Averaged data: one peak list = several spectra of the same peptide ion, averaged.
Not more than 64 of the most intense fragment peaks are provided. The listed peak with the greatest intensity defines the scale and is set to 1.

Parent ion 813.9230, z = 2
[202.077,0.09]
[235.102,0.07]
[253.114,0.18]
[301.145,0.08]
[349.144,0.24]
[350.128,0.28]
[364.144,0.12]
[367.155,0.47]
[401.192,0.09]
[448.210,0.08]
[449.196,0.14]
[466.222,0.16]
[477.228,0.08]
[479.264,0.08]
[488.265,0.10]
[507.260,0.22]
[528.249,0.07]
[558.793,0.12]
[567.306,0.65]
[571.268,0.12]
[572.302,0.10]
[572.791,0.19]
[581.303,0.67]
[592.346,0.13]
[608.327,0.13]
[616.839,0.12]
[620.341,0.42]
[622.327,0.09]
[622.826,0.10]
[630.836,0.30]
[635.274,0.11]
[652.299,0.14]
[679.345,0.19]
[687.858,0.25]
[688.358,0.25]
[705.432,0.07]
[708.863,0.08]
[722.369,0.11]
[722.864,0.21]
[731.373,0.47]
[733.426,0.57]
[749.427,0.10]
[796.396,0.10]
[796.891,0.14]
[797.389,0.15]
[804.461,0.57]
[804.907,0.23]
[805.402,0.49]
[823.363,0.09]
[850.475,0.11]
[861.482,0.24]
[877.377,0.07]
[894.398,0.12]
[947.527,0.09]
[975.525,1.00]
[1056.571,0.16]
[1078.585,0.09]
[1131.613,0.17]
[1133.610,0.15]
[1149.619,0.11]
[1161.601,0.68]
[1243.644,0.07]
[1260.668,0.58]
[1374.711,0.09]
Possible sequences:
1. AQGLHILAGNWVNSF (confidence 99%)
Modifications: none
Residues the ladder does not order: A1-H5
Identified fragments: 202.077: NS internal | 235.102: y2-18 | 253.114: y2 | 301.145: VNS internal | 349.144: y3-18 | 350.128: y3-17 | 367.155: y3 | 448.210: y4-18 | 449.196: y4-17 | 466.222: y4 | 479.264: b10-18^2+ | 488.265: b10^2+ | 507.260: b5 | 572.302: b11-18^2+ | 572.791: b11-17^2+ | 581.303: b11^2+ | 592.346: a6 | 620.341: b6 | 622.327: b12-17^2+ | 622.826: b12-17^2+ 13C | 630.836: b12^2+ | 635.274: y5-17 | 652.299: y5 | 679.345: b13-17^2+ | 687.858: b13^2+ | 688.358: b13^2+ 13C | 705.432: a7 | 722.369: b14-18^2+ | 722.864: b14-17^2+ | 731.373: b14^2+ | 733.426: b7 | 804.461: b8 | 804.907: parent-18^2+ | 805.402: parent-17^2+ | 823.363: y7 | 861.482: b9 | 877.377: y8-17 | 894.398: y8 | 947.527: a10 | 975.525: b10 | 1133.610: a11 | 1161.601: b11 | 1243.644: b12-17 | 1260.668: b12 | 1374.711: b13

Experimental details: Sample species: Zea mays. The fragments were produced by CID.